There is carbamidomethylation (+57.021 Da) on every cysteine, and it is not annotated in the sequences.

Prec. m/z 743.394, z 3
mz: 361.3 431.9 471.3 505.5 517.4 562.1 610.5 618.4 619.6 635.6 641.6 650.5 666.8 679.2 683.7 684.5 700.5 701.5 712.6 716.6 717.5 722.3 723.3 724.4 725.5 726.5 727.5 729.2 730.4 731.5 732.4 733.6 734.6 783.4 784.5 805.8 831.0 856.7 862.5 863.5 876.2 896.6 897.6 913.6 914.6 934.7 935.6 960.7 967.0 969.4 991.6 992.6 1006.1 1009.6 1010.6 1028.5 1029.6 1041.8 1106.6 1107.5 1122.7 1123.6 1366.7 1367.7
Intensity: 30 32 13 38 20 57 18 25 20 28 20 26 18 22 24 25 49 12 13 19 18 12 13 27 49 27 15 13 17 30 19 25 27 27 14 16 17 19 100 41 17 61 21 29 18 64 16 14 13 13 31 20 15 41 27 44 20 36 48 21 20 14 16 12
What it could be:
1. AIAQDGQVILLDEPFTGVDVK (99%)
Formula: C100H162N24O33 | Matched intensity: 55% | Backbone bonds with an ion: 10 of 20 | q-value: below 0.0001 | Measured neutral mass: 2227.160 Da | Order not fixed by the main ion series: A1-V8, P14-F15, G17-V18, D19-V20
Fragment assignments:
361.3	y3
517.4	y5
618.4	y6
862.5	y8
431.9	y8++
991.6	y9
1106.6	y10
666.8	y12++
783.4	b8
896.6	b9
1009.6	b10
505.5	b10++
1122.7	b11
562.1	b11++
1366.7	b13
934.7	b18++
1041.8	b20++
876.2	b17-H2O++
471.3	a5
610.5	y11++ or b12-H2O++
723.3	y13++ or b14-H2O++
856.7	b16++ or y16-H2O++
784.5	b8 13C
863.5	y8 13C
897.6	b9 13C
992.6	y9 13C
1010.6	b10 13C
1107.5	y10 13C
1123.6	b11 13C
1367.7	b13 13C

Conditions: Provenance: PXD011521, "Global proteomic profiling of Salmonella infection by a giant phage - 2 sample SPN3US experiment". Proteins were subjected to digestion with trypsin. The instrument in this experiment was LTQ Orbitrap Velos. Expect fragment mass errors of up to 0.5 m/z.